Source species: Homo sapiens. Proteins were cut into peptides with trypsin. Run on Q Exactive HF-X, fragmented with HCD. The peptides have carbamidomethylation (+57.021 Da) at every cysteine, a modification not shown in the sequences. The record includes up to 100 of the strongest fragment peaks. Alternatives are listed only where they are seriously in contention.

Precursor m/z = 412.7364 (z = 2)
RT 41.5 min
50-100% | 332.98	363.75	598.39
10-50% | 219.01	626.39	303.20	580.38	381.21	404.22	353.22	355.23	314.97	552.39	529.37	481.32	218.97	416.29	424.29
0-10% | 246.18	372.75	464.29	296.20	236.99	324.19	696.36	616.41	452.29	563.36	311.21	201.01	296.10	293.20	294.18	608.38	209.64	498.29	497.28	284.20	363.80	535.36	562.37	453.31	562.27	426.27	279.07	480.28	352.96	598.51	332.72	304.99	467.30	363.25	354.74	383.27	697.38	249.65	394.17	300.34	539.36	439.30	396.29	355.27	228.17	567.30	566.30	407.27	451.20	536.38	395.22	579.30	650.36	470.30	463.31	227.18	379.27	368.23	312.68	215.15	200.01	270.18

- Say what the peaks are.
  y2+ 246.18 | y3+ 303.20 | y4+ 416.29 | y5+ 529.37 | y6+ 696.36 | b2+ 296.10 | y2-H2O+ 228.17 | y6-H3PO4+ 598.39 | b2-NH3+ 279.07 | b3-H3PO4+ 311.21 | b4-H3PO4+ 424.29 | b5-H3PO4+ 481.32 | b5-NH3+ 562.27 | b6-H3PO4+ 580.38 | precursor-H3PO4++ 363.75 | precursor-NH3++ 404.22 | int(LGV) 270.18 | int(LLG) 284.20 | int(LLGV) 383.27 | int(S(+79.97)LL) 394.17 | int(S(+79.97)LLG) 451.20

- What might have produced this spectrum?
  - KS(+79.97)LLGVK | confident, 99%

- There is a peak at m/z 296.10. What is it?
  The peak at m/z 296.10 is b2+: the first 2 residues (KS), charge 1+.

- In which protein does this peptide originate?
  RNA-binding protein with serine-rich domain 1 (RNPS1, Q15287), residues 9 to 15.

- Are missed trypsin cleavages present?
  1 skipped, after K1.